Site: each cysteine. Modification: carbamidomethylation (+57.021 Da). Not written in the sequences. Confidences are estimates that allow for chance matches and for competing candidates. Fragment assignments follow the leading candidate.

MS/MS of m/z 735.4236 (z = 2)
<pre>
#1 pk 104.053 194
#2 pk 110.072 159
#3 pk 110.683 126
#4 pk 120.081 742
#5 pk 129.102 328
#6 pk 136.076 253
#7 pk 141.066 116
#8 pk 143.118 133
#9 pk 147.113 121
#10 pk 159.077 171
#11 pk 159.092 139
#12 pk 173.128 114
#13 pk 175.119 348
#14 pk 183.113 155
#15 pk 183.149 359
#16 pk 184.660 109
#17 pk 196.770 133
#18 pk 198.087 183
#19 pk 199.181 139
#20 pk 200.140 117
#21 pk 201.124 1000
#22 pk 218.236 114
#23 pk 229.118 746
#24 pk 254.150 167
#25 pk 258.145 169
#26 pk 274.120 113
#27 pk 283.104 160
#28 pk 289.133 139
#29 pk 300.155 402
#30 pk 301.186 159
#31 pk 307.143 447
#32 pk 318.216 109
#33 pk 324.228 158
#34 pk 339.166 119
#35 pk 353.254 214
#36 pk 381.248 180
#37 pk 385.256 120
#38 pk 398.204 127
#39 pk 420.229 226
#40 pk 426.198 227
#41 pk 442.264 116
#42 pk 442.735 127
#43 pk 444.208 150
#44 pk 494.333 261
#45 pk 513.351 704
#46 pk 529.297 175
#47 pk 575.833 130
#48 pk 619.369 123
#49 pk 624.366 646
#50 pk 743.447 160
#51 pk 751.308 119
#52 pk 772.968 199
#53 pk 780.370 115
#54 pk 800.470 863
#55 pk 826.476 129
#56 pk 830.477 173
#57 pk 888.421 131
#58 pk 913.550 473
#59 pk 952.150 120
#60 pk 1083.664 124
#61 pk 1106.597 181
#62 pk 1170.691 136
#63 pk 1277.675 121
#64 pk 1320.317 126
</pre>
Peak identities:
129.102 → y1-H2O
147.113 → y1
201.124 → a2
229.118 → b2
258.145 → int(SGL)
289.133 → y2-H2O
300.155 → b3
307.143 → y2
324.228 → int(PIL)
381.248 → int(LIGP)
420.229 → y3
426.198 → b5-H2O
444.208 → b5
743.447 → y6
800.470 → y7
913.550 → y8
1083.664 → y10
1170.691 → y11
Match: DIASGLIGPILICK
Reliability: confident, 99%
Lower-ranked matches: none
Chemical formula: C66H116N16O19S
Matched intensity: 41%
Backbone bonds with an ion: 10 of 13
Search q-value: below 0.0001
Source protein: ferroxidase (f5, A0A8C4P120)
Observed mass: 1468.833 Da
Residues the ladder does not order: D1-I2, P9-L11

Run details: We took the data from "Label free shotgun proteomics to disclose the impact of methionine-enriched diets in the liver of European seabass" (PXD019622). Source species: Dicentrarchus labrax. European seabass juveniles were fed plant-based diets with four dietary methionine levels (0.77%, 1%, 1.36% and 1.66% w/w; 1% is the reference diet) for 85 days in triplicate tanks. Liver proteomes of three fish per tank (nine per diet) were compared by label-free shotgun proteomics to assess the hepatic response to methionine supplementation. Conditions of this sample: material: liver; time: 85 days of feeding. Enzymatic digestion was performed using trypsin. Instrument used: Q Exactive.